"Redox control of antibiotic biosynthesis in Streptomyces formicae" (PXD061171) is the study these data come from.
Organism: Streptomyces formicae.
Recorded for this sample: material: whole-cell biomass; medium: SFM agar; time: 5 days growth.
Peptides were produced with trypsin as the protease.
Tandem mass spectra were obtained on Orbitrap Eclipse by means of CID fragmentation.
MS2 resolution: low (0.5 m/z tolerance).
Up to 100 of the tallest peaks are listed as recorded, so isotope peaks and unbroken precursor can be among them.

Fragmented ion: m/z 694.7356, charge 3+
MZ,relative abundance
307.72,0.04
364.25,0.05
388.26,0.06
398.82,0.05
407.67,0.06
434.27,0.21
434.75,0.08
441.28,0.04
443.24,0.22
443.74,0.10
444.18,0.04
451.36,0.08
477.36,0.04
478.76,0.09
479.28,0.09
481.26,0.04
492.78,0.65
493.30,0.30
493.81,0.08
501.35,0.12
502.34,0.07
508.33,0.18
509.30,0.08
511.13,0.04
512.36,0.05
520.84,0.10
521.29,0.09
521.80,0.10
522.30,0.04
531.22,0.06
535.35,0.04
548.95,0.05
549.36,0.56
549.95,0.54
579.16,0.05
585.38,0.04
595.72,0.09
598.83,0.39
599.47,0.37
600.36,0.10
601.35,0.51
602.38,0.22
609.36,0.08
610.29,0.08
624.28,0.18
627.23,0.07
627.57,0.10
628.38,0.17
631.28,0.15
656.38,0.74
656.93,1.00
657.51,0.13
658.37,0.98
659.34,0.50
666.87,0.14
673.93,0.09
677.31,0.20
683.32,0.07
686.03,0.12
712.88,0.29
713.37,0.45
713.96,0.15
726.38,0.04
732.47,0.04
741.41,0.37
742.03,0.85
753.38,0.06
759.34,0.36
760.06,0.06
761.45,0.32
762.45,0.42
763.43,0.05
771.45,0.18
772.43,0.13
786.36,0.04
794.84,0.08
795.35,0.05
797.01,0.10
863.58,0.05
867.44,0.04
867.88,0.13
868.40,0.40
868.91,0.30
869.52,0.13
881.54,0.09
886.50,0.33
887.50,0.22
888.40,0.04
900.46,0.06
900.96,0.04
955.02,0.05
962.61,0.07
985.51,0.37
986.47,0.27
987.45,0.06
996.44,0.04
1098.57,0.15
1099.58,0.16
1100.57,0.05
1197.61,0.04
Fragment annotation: y(5) = 601.35, y(6) +G = 658.37, y(7) +L = 771.45, y(8) +D = 886.50, y(9) +V = 985.51, y(10) +L = 1098.57, y(10)²⁺ = 549.95, y(11) +V = 1197.61, y(11)²⁺ = 599.47, b(2) +(tmtpro)-TA = 477.36, b(3)²⁺ +H = 307.72, b(4)²⁺ +L = 364.25, b(6)²⁺ +SA = 443.24, b(7)²⁺ +V = 492.78, b(8)²⁺ +L = 549.36, b(9)²⁺ +V = 598.83, b(10)²⁺ +D = 656.38, b(11)²⁺ +L = 713.37, b(12)²⁺ +G = 741.41, y(7)-H2O = 753.38, b(6)-H2O = 867.44, y(5)+i = 602.38, y(6)+i = 659.34, y(8)+i = 887.50, y(9)+i = 986.47
Peptide matches:
  (tmtpro)-TAHLSAVLVDLGPDTIR, confident, 99%
Modifications: a TMTpro tag on the N-terminus
Calculated monoisotopic mass: 2081.1805 Da
Precursor mass error: +2.1 ppm
Explained intensity: 46%
Bond coverage: 10 of 16
Protein: Xaa-Pro dipeptidyl-peptidase C-terminal domain-containing protein (KY5_7108, A0A291QKT7)
Neutral mass: 2081.185 Da
Stretches of unproven order: T1-A2, S5-A6, P13-R17